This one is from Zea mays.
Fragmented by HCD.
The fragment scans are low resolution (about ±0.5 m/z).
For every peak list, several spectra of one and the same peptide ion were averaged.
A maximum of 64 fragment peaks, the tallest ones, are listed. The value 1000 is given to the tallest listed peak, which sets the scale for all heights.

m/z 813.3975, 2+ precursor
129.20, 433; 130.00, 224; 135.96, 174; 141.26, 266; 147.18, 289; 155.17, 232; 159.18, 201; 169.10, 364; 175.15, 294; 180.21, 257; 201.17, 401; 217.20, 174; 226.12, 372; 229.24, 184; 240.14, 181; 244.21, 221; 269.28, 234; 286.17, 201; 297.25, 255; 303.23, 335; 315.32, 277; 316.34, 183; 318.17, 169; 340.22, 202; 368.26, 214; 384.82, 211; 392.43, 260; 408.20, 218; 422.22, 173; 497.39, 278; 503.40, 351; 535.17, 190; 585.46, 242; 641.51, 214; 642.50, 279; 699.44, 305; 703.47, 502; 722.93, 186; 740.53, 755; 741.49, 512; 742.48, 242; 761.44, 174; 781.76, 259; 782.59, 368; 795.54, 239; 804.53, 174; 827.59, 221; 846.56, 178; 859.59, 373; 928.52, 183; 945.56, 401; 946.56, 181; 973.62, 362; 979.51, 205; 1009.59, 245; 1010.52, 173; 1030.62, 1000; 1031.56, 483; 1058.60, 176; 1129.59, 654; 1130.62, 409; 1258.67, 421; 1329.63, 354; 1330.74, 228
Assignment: GPAAAEVGNGVAEAEQR
P(correct): 0.99
Other contenders: none in contention
PTMs: none | Elemental formula: C66H108N22O26 | Matched intensity: 42% | Stretches of unproven order: G1-P2, G10-V11, A12-E13, A14-E15
What each peak is:
129.20, 433 (?); 130.00, 224 (?); 135.96, 174 (?); 141.26, 266 (?); 147.18, 289 (?); 155.17, 232 (b2+); 159.18, 201 (?); 169.10, 364 (?); 175.15, 294 (y1+); 180.21, 257 (?); 201.17, 401 (?); 217.20, 174 (?); 226.12, 372 (b3+); 229.24, 184 (?); 240.14, 181 (?); 244.21, 221 (?); 269.28, 234 (a4+); 286.17, 201 (y2-NH3+); 297.25, 255 (b4+); 303.23, 335 (y2+); 315.32, 277 (?); 316.34, 183 (?); 318.17, 169 (?); 340.22, 202 (a5+); 368.26, 214 (b5+); 384.82, 211 (?); 392.43, 260 (?); 408.20, 218 (?); 422.22, 173 (?); 497.39, 278 (b6+); 503.40, 351 (y4+); 535.17, 190 (?); 585.46, 242 (?); 641.51, 214 (?); 642.50, 279 (?); 699.44, 305 (?); 703.47, 502 (y6+); 722.93, 186 (?); 740.53, 755 (?); 741.49, 512 (?); 742.48, 242 (?); 761.44, 174 (?); 781.76, 259 (?); 782.59, 368 (?); 795.54, 239 (?); 804.53, 174 (prec-H2O++); 827.59, 221 (?); 846.56, 178 (?); 859.59, 373 (y8+); 928.52, 183 (?); 945.56, 401 (?); 946.56, 181 (?); 973.62, 362 (y9+); 979.51, 205 (?); 1009.59, 245 (?); 1010.52, 173 (?); 1030.62, 1000 (y10+); 1031.56, 483 (y10+ M+1); 1058.60, 176 (?); 1129.59, 654 (y11+); 1130.62, 409 (y11+ M+1); 1258.67, 421 (y12+); 1329.63, 354 (y13+); 1330.74, 228 (y13+ M+1)